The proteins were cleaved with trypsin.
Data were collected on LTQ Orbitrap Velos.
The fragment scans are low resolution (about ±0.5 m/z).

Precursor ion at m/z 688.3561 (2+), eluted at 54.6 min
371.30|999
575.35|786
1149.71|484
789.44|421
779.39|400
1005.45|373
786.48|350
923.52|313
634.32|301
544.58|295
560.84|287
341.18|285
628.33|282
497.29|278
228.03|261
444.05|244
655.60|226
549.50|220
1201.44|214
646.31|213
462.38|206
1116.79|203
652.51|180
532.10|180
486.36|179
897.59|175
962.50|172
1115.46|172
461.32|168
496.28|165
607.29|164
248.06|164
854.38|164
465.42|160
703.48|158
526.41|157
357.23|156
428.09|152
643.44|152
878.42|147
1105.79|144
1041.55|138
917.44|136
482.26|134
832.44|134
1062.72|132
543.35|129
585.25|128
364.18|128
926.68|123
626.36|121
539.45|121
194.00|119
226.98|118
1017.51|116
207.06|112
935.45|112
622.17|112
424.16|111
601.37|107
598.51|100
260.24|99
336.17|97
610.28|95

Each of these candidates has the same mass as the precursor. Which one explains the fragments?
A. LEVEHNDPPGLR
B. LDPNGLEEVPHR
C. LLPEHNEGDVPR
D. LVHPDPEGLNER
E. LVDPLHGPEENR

(C)
b and y ions matched in the spectrum: 4 for A, 4 for B, 14 for C, 3 for D and 3 for E.

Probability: 0.99
Peak labels:
mz,ion
371.30,y_3
462.38,y_8²⁺
486.36,y_4
543.35,y_5
575.35,y_10²⁺
786.48,y_7
923.52,y_8
1005.45,b_9
1149.71,y_10